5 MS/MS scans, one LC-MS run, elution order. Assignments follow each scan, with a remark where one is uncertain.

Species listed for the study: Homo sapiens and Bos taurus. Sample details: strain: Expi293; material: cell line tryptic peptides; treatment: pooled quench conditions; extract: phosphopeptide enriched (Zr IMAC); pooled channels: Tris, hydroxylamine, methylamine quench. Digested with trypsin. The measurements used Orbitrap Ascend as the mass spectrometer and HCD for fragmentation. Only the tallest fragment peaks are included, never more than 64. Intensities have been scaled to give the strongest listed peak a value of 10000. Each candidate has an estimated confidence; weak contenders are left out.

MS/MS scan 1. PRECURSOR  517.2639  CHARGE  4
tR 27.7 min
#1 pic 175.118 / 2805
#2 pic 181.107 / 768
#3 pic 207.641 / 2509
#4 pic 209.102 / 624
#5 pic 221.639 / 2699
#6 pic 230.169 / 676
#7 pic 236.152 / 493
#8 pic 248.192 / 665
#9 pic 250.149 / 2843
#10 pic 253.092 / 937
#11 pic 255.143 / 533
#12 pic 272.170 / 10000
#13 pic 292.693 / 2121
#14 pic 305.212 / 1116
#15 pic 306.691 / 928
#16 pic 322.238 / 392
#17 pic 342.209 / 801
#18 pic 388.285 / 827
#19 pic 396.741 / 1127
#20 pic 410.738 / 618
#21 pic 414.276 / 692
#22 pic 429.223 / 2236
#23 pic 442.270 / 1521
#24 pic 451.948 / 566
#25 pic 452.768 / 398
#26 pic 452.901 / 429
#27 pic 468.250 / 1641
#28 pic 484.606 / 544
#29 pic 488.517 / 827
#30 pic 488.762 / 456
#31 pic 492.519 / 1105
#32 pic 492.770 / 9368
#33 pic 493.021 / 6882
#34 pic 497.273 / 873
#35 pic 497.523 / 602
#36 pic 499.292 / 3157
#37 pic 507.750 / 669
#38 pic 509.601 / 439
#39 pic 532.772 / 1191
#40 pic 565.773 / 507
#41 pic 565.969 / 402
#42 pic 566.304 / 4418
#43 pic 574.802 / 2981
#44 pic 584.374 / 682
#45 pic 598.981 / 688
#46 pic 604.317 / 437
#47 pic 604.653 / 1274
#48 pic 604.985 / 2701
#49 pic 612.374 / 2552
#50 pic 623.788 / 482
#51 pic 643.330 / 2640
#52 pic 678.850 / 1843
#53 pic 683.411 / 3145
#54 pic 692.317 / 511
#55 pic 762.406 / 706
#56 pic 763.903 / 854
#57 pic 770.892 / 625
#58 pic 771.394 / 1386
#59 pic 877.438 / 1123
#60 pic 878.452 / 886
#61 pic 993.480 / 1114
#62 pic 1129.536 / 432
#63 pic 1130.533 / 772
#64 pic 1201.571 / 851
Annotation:
- 175.118: y1 +R
- 272.170: y2 +P
- 623.788: y7 2+
- 692.317: y8 2+ +H
- 442.270: b1 +(tmtpro)-H
- 221.639: b1 2+
- 499.292: b2 +G
- 250.149: b2 2+
- 612.374: b3 +L
- 306.691: b3 2+
- 683.411: b4 +A
- 342.209: b4 2+
- 410.738: b5 2+ +H
- 468.250: b6 2+ +D
- 532.772: b7 2+ +E
- 255.143: y2-NH3
- 452.768: y5-H3PO4 2+
- 574.802: y7-H3PO4 2+
- 643.330: y8-H3PO4 2+
- 678.850: y9-H3PO4 2+
- 763.903: y11-H3PO4 2+
- 414.276: a1
- 584.374: a3
- 492.770: parent-H3PO4 4+
- 181.107: int AH-CO
- 209.102: int AH
- 253.092: int HD
- 305.212: whole tag
- 493.021: parent-H3PO4 4+ iso1
Hits: {"(tmtpro)-HGLAHDEMK(tmtpro)S(ph)PR": "very strong, 99%"}
Theoretical neutral mass: 2065.0425 Da
Explained intensity: 65%
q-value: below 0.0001

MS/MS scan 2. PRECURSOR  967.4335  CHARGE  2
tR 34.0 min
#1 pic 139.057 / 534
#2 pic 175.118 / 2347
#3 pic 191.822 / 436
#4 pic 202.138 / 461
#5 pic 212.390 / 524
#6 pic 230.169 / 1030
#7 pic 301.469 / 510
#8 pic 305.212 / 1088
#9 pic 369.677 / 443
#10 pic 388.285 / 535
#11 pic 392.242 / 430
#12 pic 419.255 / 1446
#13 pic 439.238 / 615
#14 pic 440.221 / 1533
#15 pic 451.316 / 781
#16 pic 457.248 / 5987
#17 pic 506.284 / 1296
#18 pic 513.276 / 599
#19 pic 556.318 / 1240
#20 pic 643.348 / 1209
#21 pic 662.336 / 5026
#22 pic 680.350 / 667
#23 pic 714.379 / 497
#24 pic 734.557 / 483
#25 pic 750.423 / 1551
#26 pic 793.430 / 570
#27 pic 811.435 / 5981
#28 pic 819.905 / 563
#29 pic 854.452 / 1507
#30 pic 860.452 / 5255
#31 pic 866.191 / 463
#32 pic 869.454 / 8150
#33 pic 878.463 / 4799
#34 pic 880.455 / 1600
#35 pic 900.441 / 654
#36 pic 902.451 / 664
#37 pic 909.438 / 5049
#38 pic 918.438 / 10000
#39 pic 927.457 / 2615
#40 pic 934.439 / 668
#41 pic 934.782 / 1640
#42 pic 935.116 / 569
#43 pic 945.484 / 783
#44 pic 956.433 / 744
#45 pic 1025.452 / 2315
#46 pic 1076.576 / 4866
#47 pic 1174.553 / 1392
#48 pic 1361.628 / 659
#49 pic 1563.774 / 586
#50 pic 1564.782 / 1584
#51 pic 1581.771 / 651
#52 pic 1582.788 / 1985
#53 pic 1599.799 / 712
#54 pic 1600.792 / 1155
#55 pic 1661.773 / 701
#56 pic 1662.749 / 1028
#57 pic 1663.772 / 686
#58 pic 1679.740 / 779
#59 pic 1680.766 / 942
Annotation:
- 175.118: y1 +R
- 457.248: y4 +PGQ
- 556.318: y5 +V
- 643.348: y6 +S
- 714.379: y7 +A
- 811.435: y8 +P
- 1174.553: y11 +PVS(ph)
- 419.255: b1 +(tmtpro)-N
- 506.284: b2 +S
- 956.433: b6
- 439.238: y4-H2O
- 440.221: y4-NH3
- 793.430: y8-H2O
- 880.455: y9-H3PO4
- 1076.576: y11-H3PO4
- 662.336: b4-H3PO4
- 1025.452: b7-H3PO4
- 1661.773: b14-H3PO4
- 918.438: parent-H3PO4 2+
- 305.212: whole tag
Hits: {"(tmtpro)-NSSS(ph)PVS(ph)PASVPGQR": "strong, 85%", "(tmtpro)-NSS(ph)SPVS(ph)PASVPGQR": "very weak, 15%"}
Positional isomers that this scan does not fully resolve.
Theoretical neutral mass: 1932.8668 Da
Explained intensity: 49%

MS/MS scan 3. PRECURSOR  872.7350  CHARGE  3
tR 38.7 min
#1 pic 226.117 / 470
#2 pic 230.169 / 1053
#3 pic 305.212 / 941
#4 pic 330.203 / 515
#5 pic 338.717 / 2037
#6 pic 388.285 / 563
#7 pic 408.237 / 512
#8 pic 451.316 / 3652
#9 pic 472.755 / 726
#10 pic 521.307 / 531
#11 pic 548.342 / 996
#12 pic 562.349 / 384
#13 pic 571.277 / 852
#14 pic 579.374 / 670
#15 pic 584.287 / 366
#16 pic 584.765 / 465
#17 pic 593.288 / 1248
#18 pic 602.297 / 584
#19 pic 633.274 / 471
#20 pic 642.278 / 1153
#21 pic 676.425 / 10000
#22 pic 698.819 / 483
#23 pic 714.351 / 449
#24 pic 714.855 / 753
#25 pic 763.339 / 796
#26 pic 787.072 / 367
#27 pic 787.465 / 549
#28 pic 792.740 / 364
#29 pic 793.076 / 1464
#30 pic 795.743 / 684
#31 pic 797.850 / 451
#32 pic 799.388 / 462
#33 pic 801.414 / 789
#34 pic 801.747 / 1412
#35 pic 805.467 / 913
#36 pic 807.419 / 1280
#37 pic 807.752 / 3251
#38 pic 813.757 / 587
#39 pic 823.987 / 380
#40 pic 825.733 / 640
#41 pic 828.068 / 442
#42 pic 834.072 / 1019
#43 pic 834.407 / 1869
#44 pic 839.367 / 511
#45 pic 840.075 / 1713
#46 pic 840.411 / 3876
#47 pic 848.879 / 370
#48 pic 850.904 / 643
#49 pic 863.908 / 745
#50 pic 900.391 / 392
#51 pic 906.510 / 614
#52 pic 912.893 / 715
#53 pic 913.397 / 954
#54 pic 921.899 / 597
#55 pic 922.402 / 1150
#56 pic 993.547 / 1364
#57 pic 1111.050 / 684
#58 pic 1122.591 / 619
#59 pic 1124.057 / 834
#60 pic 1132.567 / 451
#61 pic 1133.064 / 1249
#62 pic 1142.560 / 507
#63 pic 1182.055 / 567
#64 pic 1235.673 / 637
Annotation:
- 451.316: y1 +K(tmtpro)
- 579.374: y2 +Q
- 676.425: y3 +P
- 338.717: y3 2+
- 805.467: y4 +E
- 906.510: y5 +T
- 993.547: y6 +S
- 1122.591: y7 +E
- 1235.673: y8 +I
- 548.342: b2 +(tmtpro)-SR
- 562.349: y2-NH3
- 330.203: y3-NH3 2+
- 408.237: b5-H3PO4 2+
- 472.755: b6-H3PO4 2+
- 584.765: b8-H3PO4 2+
- 642.278: b9-H3PO4 2+
- 698.819: b10-H3PO4 2+
- 763.339: b11-H3PO4 2+
- 921.899: b14-H3PO4 2+
- 840.075: parent-H3PO4 3+
- 226.117: int PQ
- 305.212: whole tag
- 840.411: parent-H3PO4 3+ iso1
- 922.402: b14-H3PO4 2+ iso1
Hits: {"(tmtpro)-SRPTS(ph)EGS(ph)DIESTEPQK(tmtpro)": "moderate, 75%", "(tmtpro)-SRPT(ph)SEGS(ph)DIESTEPQK(tmtpro)": "very weak, 15%"}
Positional isomers that this scan does not fully resolve.
From protein: La-related protein 7 (LARP7, Q4G0J3)
Residues: 254-270

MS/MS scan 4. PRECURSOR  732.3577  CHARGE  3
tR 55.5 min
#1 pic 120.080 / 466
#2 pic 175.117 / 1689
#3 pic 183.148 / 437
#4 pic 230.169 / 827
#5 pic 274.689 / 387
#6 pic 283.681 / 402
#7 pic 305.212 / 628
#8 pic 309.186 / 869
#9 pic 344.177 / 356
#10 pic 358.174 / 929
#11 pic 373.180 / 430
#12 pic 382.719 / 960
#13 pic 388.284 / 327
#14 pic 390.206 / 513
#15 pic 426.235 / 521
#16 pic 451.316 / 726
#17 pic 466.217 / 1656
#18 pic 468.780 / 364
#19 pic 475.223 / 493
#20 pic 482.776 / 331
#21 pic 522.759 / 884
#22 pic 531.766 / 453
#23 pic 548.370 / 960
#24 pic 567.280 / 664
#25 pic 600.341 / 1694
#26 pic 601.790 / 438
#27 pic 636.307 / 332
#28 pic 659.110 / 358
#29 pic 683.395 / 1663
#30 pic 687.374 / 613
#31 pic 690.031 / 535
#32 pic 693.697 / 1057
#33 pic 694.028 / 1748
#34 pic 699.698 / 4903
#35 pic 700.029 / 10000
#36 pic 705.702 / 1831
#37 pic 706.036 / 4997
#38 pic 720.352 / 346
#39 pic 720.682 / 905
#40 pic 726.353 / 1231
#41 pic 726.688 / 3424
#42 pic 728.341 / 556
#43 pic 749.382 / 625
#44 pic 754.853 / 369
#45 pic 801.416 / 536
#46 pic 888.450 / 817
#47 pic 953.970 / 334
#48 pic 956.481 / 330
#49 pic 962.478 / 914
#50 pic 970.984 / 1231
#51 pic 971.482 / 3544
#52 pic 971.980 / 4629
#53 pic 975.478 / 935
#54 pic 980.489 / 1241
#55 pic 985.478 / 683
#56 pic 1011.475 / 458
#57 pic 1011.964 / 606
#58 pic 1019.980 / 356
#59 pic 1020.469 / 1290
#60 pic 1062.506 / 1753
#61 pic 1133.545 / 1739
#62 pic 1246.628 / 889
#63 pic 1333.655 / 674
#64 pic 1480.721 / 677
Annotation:
- 175.117: y1 +R
- 390.206: y3 +SQ
- 600.341: y5 +PI
- 687.374: y6 +S
- 801.416: y7 +N
- 888.450: y8 +S
- 975.478: y9 +S
- 1062.506: y10 +S
- 1246.628: y12 +LA
- 1333.655: y13 +S
- 1480.721: y14 +F
- 358.174: b3 2+ +(tmtpro)-S(ph)RS
- 475.223: b5 2+ +FS
- 531.766: b6 2+ +L
- 567.280: b7 2+ +A
- 754.853: b11 2+
- 373.180: y3-NH3
- 309.186: b3-H3PO4 2+
- 382.719: b4-H3PO4 2+
- 426.235: b5-H3PO4 2+
- 466.217: b5-H2O 2+
- 482.776: b6-H3PO4 2+
- 522.759: b6-H2O 2+
- 601.790: b8-H2O 2+
- 749.382: b12-H3PO4 2+
- 699.698: parent-H3PO4 3+
- 726.353: parent-H2O 3+
- 726.688: parent-NH3 3+
- 120.080: Imm-F
- 305.212: whole tag
- 700.029: parent-H3PO4 3+ iso1
Hits: {"(tmtpro)-S(ph)RSFSLASSSNSPISQR": "weak, 55%", "(tmtpro)-SRS(ph)FSLASSSNSPISQR": "weak, 45%"}
Positional isomers that this scan does not fully resolve.
From protein: Oxysterol-binding protein-related protein 11 (OSBPL11, Q9BXB4)
Residues: 170-186

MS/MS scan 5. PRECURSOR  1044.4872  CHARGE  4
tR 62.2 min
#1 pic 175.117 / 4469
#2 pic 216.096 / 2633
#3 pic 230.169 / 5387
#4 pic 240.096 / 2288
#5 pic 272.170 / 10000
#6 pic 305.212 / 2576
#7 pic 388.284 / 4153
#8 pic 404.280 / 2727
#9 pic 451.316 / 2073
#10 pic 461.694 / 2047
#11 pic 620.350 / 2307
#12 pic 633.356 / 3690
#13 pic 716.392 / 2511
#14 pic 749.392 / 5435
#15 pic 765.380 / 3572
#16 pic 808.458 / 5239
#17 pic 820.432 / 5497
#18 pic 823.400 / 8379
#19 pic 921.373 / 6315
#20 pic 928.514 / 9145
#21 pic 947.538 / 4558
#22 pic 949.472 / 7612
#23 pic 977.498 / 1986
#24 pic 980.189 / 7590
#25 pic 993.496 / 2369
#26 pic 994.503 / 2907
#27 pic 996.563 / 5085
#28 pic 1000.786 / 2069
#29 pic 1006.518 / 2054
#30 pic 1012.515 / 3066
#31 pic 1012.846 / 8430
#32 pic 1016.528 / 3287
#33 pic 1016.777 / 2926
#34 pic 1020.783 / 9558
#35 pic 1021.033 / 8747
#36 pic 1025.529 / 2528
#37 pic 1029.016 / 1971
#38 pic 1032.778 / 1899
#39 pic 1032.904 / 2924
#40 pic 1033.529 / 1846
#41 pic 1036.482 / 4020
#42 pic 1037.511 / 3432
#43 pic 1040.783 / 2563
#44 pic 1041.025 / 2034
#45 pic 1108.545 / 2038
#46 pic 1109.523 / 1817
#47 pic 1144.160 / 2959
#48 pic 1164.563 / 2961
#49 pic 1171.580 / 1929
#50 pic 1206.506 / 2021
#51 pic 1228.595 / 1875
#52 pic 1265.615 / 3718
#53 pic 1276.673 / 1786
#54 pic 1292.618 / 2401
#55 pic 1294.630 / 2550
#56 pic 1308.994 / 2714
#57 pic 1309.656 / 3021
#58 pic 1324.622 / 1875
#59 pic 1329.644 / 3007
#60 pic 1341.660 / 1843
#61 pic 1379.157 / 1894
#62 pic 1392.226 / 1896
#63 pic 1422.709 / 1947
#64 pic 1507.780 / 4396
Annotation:
- 175.117: y1 +R
- 272.170: y2 +P
- 921.373: y8
- 404.280: b1 +(tmtpro)-V
- 620.350: b3 +SE
- 749.392: b4 +E
- 820.432: b5 +A
- 949.472: b6 +E
- 1164.563: b8 +SQ
- 1292.618: b9 +Q
- 1171.580: b15 2+
- 823.400: y8-H3PO4
- 993.496: y10-H3PO4
- 305.212: whole tag
- 994.503: y10-H3PO4 iso1
Hits: {"(tmtpro)-VSEEAESQQQWDTSK(tmtpro)GEQVSQNGLPAEQGS(ph)PR": "strong, 90%"}
Theoretical neutral mass: 4173.9737 Da
Explained intensity: 29%
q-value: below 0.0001
From protein: Spectrin beta chain, non-erythrocytic 1 (SPTBN1, Q01082)
Residues: 2109-2140